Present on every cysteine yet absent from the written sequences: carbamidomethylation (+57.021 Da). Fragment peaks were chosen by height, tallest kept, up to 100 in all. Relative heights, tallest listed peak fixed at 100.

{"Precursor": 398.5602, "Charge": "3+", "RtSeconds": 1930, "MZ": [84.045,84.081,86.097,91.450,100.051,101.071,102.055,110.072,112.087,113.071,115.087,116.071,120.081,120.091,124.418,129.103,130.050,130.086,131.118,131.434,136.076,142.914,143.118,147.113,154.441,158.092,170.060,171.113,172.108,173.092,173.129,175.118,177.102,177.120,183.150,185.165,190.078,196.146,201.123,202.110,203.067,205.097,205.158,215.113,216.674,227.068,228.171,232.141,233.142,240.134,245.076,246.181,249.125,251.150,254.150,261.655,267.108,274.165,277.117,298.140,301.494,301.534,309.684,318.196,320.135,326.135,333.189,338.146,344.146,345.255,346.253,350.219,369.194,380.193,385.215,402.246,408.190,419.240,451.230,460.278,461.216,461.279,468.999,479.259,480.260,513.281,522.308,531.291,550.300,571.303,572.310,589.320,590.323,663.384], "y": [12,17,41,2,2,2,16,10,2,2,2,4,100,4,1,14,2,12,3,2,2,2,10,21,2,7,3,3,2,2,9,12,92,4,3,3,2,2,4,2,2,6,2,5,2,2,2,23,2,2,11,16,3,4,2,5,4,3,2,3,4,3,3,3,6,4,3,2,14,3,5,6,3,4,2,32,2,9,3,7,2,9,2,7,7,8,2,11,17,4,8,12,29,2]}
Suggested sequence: VIHEALEGIGR, 99%
Mods: none | Chemical formula: C52H88N16O16 | Calculated mass: 1192.6564 Da | Backbone bonds with an ion: 7 of 10 | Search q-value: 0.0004 | Residues whose order the peaks leave open: V1-H3, G8-I9
Annotation:
86.10 imm. L/I
402.25 y4
232.14 y2
550.30 b5
102.06 imm. E
84.05 imm. E-H2O
175.12 y1
531.29 y5
110.07 imm. H
513.28 y5-H2O
158.09 y1-NH3
479.26 b4
350.22 b3
320.14 HEA-H2O internal
215.11 y2-NH3
380.19 IHE internal
451.23 IHEA internal
185.17 a2
338.15 HEA internal
112.09 imm. R-NH3
663.38 b6
385.22 y4-NH3
522.31 a5
240.13 b4(2+)

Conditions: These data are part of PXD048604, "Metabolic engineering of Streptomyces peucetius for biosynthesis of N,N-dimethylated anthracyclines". Sample species: Streptomyces peucetius subsp. caesius. Peptides were generated by digestion with trypsin. These are HCD spectra acquired on Q Exactive HF.